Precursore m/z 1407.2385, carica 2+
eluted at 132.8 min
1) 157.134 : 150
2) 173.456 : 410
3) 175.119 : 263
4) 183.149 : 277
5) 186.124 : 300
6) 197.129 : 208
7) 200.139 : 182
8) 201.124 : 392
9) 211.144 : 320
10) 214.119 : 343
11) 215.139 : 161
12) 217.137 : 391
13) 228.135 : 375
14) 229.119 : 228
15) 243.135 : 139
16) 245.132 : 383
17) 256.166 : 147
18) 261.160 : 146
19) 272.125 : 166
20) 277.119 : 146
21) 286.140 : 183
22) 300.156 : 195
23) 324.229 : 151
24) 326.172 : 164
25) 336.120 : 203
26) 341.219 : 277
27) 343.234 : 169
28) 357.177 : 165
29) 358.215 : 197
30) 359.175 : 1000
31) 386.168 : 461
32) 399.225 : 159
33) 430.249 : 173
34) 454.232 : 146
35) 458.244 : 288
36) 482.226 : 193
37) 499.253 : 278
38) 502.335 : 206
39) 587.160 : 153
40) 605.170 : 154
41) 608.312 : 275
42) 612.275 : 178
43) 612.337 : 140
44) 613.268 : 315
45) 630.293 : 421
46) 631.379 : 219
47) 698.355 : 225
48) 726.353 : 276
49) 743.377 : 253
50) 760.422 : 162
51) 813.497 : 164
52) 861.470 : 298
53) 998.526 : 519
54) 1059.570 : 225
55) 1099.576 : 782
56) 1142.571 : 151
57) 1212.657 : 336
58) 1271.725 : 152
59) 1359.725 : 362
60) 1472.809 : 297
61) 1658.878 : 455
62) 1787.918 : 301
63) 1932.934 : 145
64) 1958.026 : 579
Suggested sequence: MLNVGDIIGLEGELFITHTEELTLR - low, 50%; MLNVGDIIGIEGELFITHTEELTLR - low, 50%
Leucine and isoleucine cannot be told apart here.
Assigned peaks for the leading candidate:
y1	175.119
internal NV-CO	186.124
internal IT-H2O	197.129
internal LN-CO	200.139
internal DI-CO	201.124
internal NV	214.119
internal IT	215.139
a2	217.137
internal LN	228.135
internal DI	229.119
internal LE	243.135
b2	245.132
internal LF	261.160
internal VGD	272.125
internal GDI	286.140
internal GLE	300.156
internal GLEG	357.177
b3	359.175
internal NVGD	386.168
internal GDII	399.225
a4	430.249
b4	458.244
y4	502.335
b6-NH3	613.268
b6	630.293
y5	631.379
b7-NH3	726.353
b7	743.377
y6	760.422
y7	861.470
y8	998.526
y9	1099.576
y10	1212.657
y11	1359.725
y12	1472.809
y14	1658.878
y15	1787.918
y17	1958.026

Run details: The sample derives from Fusobacterium nucleatum subsp. nucleatum ATCC 23726. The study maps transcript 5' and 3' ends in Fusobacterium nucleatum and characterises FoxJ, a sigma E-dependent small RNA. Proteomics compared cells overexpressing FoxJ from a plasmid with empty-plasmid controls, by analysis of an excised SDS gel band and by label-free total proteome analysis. Recorded for this sample: strain: ATCC 23726; material: cells; genome: NZ_CP028109.1. Digestion: trypsin. Instrument: Orbitrap Fusion; fragmentation: HCD.